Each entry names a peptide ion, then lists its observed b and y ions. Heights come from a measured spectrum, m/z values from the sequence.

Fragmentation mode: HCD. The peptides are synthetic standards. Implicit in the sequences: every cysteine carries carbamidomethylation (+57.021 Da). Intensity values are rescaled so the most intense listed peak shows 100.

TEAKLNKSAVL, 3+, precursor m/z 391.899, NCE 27
- 132.102: 100 = y1
- 231.098: 61 = b2
- 231.170: 16 = y2
- 302.135: 5 = b3
- 389.239: 3 = y4
- 430.230: 3 = b4
- 472.300: 90 = y9^2
- 517.334: 5 = y5
- 521.798: 9 = b10^2
- 536.822: 38 = y10^2
- 543.314: 5 = b5
- 631.377: 17 = y6
- 657.357: 4 = b6
- 744.461: 27 = y7
- 785.452: 5 = b7
- 943.521: 4 = b9

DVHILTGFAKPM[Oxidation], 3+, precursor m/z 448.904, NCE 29
- 166.053: 3 = y1
- 215.103: 2 = b2
- 231.623: 4 = y4^2
- 263.106: 82 = y2
- 289.668: 1 = b5^2
- 305.157: 22 = y5^2
- 333.668: 2 = y6^2
- 340.192: 4 = b6^2
- 352.162: 46 = b3
- 368.703: 2 = b7^2
- 384.191: 2 = y7^2
- 391.201: 23 = y3
- 462.238: 100 = y4
- 465.246: 48 = b4
- 565.805: 1 = y10^2
- 578.330: 29 = b5
- 590.330: 1 = b11^2
- 609.307: 22 = y5
- 666.328: 31 = y6
- 679.377: 5 = b6
- 736.399: 13 = b7
- 767.376: 4 = y7
- 883.467: 2 = b8

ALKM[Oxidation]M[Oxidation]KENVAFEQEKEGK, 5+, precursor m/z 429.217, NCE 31
- 147.113: 45 = y1
- 185.128: 21 = b2
- 204.134: 46 = y2
- 231.140: 2 = y4^2
- 295.661: 1 = y5^2
- 313.223: 3 = b3
- 332.166: 6 = y8^3
- 333.177: 25 = y3
- 359.690: 6 = y6^2
- 368.198: 7 = b6^2
- 424.211: 28 = y7^2
- 432.720: 8 = b7^2
- 461.272: 28 = y4
- 489.741: 77 = b8^2
- 497.746: 100 = y8^2
- 533.264: 36 = y9^2
- 539.275: 28 = b9^2
- 582.798: 2 = y10^2
- 590.314: 23 = y5
- 607.294: 3 = b5
- 718.373: 30 = y6
- 847.416: 23 = y7
- 864.432: 3 = b7
- 994.484: 3 = y8
- 1065.521: 2 = y9

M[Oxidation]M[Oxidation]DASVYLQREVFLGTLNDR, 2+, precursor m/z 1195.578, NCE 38
- 175.119: 100 = y1
- 290.146: 4 = y2
- 404.189: 5 = y3
- 517.273: 4 = y4
- 618.321: 4 = y5
- 675.342: 23 = y6
- 788.426: 15 = y7
- 911.994: 6 = y15^2
- 935.495: 22 = y8
- 955.510: 4 = y16^2
- 991.029: 84 = y17^2
- 1034.563: 15 = y9
- 1048.542: 11 = y18^2
- 1163.605: 28 = y10

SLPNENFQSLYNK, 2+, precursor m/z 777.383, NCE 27
- 147.113: 2 = y1
- 201.123: 3 = b2
- 261.156: 4 = y2
- 298.176: 1 = b3
- 424.219: 5 = y3
- 537.303: 2 = y4
- 541.262: 1 = b5
- 624.335: 5 = y5
- 628.799: 1 = y10^2
- 655.305: 1 = b6
- 677.325: 100 = y11^2
- 733.867: 1 = y12^2
- 752.394: 3 = y6
- 802.373: 1 = b7
- 899.462: 4 = y7
- 930.432: 1 = b8
- 1013.505: 5 = y8
- 1142.548: 6 = y9
- 1256.591: 5 = y10
- 1353.643: 10 = y11

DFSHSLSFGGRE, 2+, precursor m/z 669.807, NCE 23
- 148.060: 13 = y1
- 263.103: 11 = b2
- 350.135: 5 = b3
- 361.183: 5 = y3
- 418.204: 22 = y4
- 487.194: 40 = b4
- 495.244: 79 = y9^2
- 538.760: 100 = y10^2
- 565.273: 32 = y5
- 574.226: 34 = b5
- 596.281: 29 = b11^2
- 612.294: 51 = y11^2
- 652.305: 82 = y6
- 687.310: 23 = b6
- 765.389: 55 = y7
- 774.342: 13 = b7
- 852.421: 95 = y8
- 921.410: 7 = b8
- 989.480: 15 = y9
- 1076.512: 14 = y10

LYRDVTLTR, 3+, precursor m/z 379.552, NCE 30
- 175.119: 17 = y1
- 245.653: 2 = y4^2
- 274.645: 9 = b4^2
- 276.167: 21 = y2
- 389.251: 31 = y3
- 430.751: 19 = y7^2
- 431.245: 7 = b7^2
- 481.769: 4 = b8^2
- 490.298: 29 = y4
- 512.283: 100 = y8^2
- 548.283: 15 = b4
- 589.367: 3 = y5
- 647.351: 11 = b5
- 704.394: 3 = y6
- 748.399: 6 = b6

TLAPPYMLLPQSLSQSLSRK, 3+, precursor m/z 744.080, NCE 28
- 147.113: 2 = y1
- 215.139: 51 = b2
- 286.176: 19 = b3
- 383.229: 1 = b4
- 390.246: 3 = y3
- 403.230: 3 = y7^2
- 459.772: 1 = y8^2
- 503.330: 2 = y4
- 590.362: 6 = y5
- 615.844: 11 = y11^2
- 643.345: 11 = b6
- 672.386: 5 = y12^2
- 718.421: 5 = y6
- 728.928: 6 = y13^2
- 774.385: 1 = b7
- 794.448: 8 = y14^2
- 805.453: 10 = y7
- 875.980: 8 = y15^2
- 918.537: 2 = y8
- 924.506: 63 = y16^2
- 973.032: 100 = y17^2
- 1005.569: 4 = y9
- 1008.551: 36 = y18^2
- 1230.680: 19 = y11
- 1343.764: 1 = y12
- 1456.848: 1 = y13

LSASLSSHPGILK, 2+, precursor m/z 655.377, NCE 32
- 147.113: 19 = y1
- 201.123: 32 = b2
- 260.197: 19 = y2
- 272.160: 5 = b3
- 359.193: 18 = b4
- 373.281: 2 = y3
- 376.227: 1 = y7^2
- 419.743: 6 = y8^2
- 430.302: 7 = y4
- 472.277: 4 = b5
- 476.285: 9 = y9^2
- 519.801: 24 = y10^2
- 525.783: 1 = b11^2
- 527.355: 100 = y5
- 555.319: 27 = y11^2
- 559.309: 2 = b6
- 598.835: 33 = y12^2
- 664.414: 20 = y6
- 751.446: 32 = y7
- 783.400: 10 = b8
- 838.478: 87 = y8
- 937.474: 6 = b10
- 951.562: 30 = y9
- 1038.594: 37 = y10
- 1050.558: 13 = b11
- 1109.631: 29 = y11
- 1163.642: 7 = b12
- 1196.663: 14 = y12

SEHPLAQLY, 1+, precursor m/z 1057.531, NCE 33
- 182.081: 7 = y1
- 295.165: 7 = y2
- 354.141: 100 = b3
- 423.224: 3 = y3
- 451.194: 21 = b4
- 494.261: 3 = y4
- 564.278: 49 = b5
- 635.315: 57 = b6
- 704.398: 51 = y6
- 763.373: 59 = b7
- 841.457: 12 = y7
- 876.457: 27 = b8

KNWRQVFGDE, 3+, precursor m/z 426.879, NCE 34
- 148.060: 100 = y1
- 243.145: 5 = b2
- 263.087: 14 = y2
- 293.166: 3 = b4^2
- 357.196: 16 = b5^2
- 406.730: 46 = b6^2
- 429.224: 2 = b3
- 480.264: 16 = b7^2
- 508.775: 14 = b8^2
- 566.288: 48 = b9^2
- 713.384: 7 = b5
- 812.453: 10 = b6
- 1016.542: 1 = b8

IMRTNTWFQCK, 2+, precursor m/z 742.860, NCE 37
- 147.113: 37 = y1
- 245.132: 4 = b2
- 307.143: 100 = y2
- 359.189: 4 = b6^2
- 401.233: 14 = b3
- 435.202: 10 = y3
- 435.202: 10 = y6^2
- 452.229: 6 = b7^2
- 502.281: 4 = b4
- 582.270: 15 = y4
- 616.324: 19 = b5
- 686.318: 3 = y10^2
- 717.371: 51 = b6
- 768.350: 5 = y5
- 869.397: 4 = y6
- 903.451: 61 = b7
- 983.440: 3 = y7
- 1050.519: 46 = b8
- 1084.488: 4 = y8
- 1178.578: 31 = b9
- 1240.589: 4 = y9
- 1338.608: 4 = b10